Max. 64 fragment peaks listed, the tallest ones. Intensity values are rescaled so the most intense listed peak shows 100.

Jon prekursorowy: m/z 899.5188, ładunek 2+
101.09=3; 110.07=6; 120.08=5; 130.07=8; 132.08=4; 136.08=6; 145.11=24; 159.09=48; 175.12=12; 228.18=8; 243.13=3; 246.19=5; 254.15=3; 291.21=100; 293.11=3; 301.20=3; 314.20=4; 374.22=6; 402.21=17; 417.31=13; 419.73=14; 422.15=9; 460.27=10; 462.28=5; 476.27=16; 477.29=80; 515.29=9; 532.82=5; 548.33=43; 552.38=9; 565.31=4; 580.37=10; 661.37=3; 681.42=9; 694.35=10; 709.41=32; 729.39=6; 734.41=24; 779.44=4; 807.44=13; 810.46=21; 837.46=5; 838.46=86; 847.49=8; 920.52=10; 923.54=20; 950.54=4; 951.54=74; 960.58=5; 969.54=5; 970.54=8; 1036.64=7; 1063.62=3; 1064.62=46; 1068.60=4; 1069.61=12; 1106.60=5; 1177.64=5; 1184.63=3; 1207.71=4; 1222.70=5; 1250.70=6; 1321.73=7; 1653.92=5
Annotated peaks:
291.21	y1 +K[iTRAQ4plex]
477.29	y2 +W
548.33	y3 +A
734.41	y4 +W
847.49	y5 +L
960.58	y6 +L
417.31	b1 +[iTRAQ4plex]-K[iTRAQ4plex]
580.37	b2 +Y
709.41	b3 +E
838.46	b4 +E
951.54	b5 +L
476.27	b5 2+
1064.62	b6 +L
532.82	b6 2+
1250.70	b7 +W
1321.73	b8 +A
661.37	b8 2+
460.27	y2-NH3
552.38	a2
681.42	a3
810.46	a4
923.54	a5
1222.70	a7
243.13	int EL
293.11	int YE
422.15	int YEE
136.08	imm(Y)
159.09	imm(W)
145.11	intact tag
Candidate: [iTRAQ4plex]-K[iTRAQ4plex]YEELLWAWK[iTRAQ4plex] (prob. 0.99)
PTMs: an iTRAQ 4-plex tag on the N-terminus, an iTRAQ 4-plex tag on K1 and an iTRAQ 4-plex tag on K10
Elemental formula: C80[13C]9H132N17[15N]3O19
Theoretical neutral mass: 1797.0191 Da
Precursor mass error: +2.2 ppm
Bond coverage: 9 of 9
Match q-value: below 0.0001
Source protein: Angiotensin-converting enzyme (Ace, P09470)
Residues: 784-793
Order taken from the database: none

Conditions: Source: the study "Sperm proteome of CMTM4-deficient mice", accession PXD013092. The sample originates from Mus musculus. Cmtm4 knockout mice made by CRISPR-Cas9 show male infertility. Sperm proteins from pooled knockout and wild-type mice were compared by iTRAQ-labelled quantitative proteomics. Experimental condition: material: sperm; itraq mix: Cmtm4 knockout and wild type. Proteins were proteolysed with trypsin. Instrument = Q Exactive.